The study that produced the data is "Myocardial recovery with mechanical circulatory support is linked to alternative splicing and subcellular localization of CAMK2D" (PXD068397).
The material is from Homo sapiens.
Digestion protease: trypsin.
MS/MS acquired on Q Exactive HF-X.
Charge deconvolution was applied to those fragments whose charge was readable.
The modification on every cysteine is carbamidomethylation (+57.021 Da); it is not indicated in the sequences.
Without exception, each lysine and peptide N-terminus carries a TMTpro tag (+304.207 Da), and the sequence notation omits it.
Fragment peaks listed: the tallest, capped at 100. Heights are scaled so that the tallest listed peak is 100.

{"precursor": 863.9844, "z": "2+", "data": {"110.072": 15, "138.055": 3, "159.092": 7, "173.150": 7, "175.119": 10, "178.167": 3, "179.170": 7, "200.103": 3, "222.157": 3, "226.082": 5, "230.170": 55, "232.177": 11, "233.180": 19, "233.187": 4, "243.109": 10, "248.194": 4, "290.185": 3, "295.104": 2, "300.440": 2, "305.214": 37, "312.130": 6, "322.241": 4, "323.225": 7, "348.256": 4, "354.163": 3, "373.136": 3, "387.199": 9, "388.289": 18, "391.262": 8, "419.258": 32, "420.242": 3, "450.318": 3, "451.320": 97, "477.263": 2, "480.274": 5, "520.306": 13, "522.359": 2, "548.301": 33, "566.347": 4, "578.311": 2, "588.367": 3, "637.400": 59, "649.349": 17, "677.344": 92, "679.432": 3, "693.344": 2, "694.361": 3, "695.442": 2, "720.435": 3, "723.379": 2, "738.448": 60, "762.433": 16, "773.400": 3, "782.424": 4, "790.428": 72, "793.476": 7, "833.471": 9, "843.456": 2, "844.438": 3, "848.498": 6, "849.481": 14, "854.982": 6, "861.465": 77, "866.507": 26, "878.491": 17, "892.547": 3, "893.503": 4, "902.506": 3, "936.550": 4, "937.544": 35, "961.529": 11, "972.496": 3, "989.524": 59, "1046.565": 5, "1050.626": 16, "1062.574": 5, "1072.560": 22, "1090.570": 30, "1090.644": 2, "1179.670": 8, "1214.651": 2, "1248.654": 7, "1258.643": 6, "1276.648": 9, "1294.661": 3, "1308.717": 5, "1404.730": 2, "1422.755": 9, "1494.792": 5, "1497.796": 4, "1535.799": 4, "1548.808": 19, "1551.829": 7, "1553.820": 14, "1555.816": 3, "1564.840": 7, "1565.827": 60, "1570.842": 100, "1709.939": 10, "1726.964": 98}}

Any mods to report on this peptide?
None to report.

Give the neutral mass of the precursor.
(m/z − 1.00728) × 2 = 1725.954 Da.

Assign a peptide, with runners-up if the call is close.
NEELAQTWK (0.99)

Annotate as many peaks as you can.
- 451.320: y1+
- 637.400: y2+
- 738.448: y3+
- 866.507: y4+
- 937.544: y5+
- 1050.626: y6+
- 1179.670: y7+
- 1308.717: y8+
- 419.258: b1+
- 548.301: b2+
- 677.344: b3+
- 790.428: b4+
- 861.465: b5+
- 989.524: b6+
- 1090.570: b7+
- 1276.648: b8+
- 720.435: y3-H2O+
- 848.498: y4-H2O+
- 849.481: y4-NH3+
- 773.400: b4-NH3+
- 843.456: b5-H2O+
- 844.438: b5-NH3+
- 972.496: b6-NH3+
- 1072.560: b7-H2O+
- 1258.643: b8-H2O+
- 391.262: a1+
- 520.306: a2+
- 649.349: a3+
- 762.433: a4+
- 833.471: a5+
- 961.529: a6+
- 1062.574: a7+
- 1248.654: a8+
- 854.982: precursor-H2O++
- 1726.964: precursor+
- 200.103: int(AQ)
- 159.092: Imm-W
- 305.214: cleaved tag